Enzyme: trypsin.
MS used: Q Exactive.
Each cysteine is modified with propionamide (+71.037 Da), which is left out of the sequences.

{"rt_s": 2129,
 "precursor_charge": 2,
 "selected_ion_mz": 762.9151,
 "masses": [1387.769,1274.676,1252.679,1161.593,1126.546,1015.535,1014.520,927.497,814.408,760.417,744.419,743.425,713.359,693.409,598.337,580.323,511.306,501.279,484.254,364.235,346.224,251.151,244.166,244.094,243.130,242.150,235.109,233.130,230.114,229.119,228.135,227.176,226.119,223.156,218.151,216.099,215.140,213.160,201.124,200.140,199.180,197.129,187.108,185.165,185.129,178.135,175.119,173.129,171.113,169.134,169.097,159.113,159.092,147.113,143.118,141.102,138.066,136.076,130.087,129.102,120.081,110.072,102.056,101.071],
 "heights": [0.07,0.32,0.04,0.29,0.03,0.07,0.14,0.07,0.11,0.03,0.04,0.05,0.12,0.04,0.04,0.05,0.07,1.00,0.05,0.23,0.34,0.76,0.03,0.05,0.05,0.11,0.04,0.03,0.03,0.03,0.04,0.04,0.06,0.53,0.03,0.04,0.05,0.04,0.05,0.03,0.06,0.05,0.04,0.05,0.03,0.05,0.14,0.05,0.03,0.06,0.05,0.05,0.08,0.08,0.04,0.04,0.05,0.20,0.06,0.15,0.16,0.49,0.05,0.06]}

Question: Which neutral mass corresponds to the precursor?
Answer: In daltons, 1523.816, from (m/z − 1.00728) × 2.

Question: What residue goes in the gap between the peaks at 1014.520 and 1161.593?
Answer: A difference of 147.073 is observed; it matches phenylalanine (F), residue mass 147.068.

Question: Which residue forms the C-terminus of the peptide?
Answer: R = arginine.

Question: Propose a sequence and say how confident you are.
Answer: {"HLIFSITPDPQTR": 0.99}

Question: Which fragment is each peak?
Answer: 101.071 (imm. Q), 110.072 (imm. H), 120.081 (imm. F), 173.129 (int(SI-CO)), 175.119 (y(1)), 197.129 (int(IT-H2O)), 199.180 (int(LI-CO)), 201.124 (int(SI)), 215.140 (int(IT)), 223.156 (a(2)), 226.119 (int(PQ)), 227.176 (int(LI)), 230.114 (int(QT)), 235.109 (int(FS)), 251.151 (b(2)), 346.224 (b(3)-H2O), 364.235 (b(3)), 484.254 (y(4)-NH3), 501.279 (y(4)), 511.306 (b(4)), 580.323 (b(5)-H2O), 598.337 (b(5)), 693.409 (b(6)-H2O), 713.359 (y(6)), 814.408 (y(7)), 927.497 (y(8)), 1014.520 (y(9)), 1161.593 (y(10)), 1274.676 (y(11)), 1387.769 (y(12))

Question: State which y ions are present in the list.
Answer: y1, y4, y6, y7, y8, y9, y10, y11 and y12.